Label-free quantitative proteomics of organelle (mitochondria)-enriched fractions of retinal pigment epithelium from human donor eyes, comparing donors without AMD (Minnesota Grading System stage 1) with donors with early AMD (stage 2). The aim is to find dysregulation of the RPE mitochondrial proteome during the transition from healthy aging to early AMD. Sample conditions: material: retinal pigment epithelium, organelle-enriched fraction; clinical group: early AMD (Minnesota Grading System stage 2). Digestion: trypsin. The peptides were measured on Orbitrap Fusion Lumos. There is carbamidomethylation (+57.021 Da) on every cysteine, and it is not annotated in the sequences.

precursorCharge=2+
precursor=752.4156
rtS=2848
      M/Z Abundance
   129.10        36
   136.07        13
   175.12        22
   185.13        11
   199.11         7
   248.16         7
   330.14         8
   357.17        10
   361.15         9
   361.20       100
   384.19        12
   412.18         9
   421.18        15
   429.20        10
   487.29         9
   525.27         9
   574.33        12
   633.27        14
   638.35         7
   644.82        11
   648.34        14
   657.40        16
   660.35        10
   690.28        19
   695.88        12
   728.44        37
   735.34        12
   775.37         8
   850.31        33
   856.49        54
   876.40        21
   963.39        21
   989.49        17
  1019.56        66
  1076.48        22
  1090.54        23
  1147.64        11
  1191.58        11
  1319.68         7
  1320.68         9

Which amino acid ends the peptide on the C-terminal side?
Arginine [R].

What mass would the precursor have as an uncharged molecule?
It is 1502.817 Da, since (m/z − 1.00728) × 2 gives that value.

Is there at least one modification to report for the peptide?
No, there is none to report.

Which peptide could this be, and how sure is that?
* LAGDKYQAAVQALR: 0.99

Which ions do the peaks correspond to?
imm. Y 136.07 | y1 175.12 | b2 185.13 | b4 357.17 | y4 487.29 | y10 2+ 574.33 | b6 648.34 | y6 657.40 | y12 2+ 660.35 | y13 2+ 695.88 | y7 728.44 | y8 856.49 | y9 1019.56 | y10 1147.64 | y12 1319.68 | y12 13C 1320.68

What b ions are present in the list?
b2, b4 and b6.

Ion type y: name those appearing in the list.
y1, y4, y6, y7, y8, y9, y10, y12 and y13.

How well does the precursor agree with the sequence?
Calc. m/z 752.4175, error -2.6 ppm.

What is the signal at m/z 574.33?
m/z 574.33 represents y10 2+, namely the last 10 residues (KYQAAVQALR), charge 2+.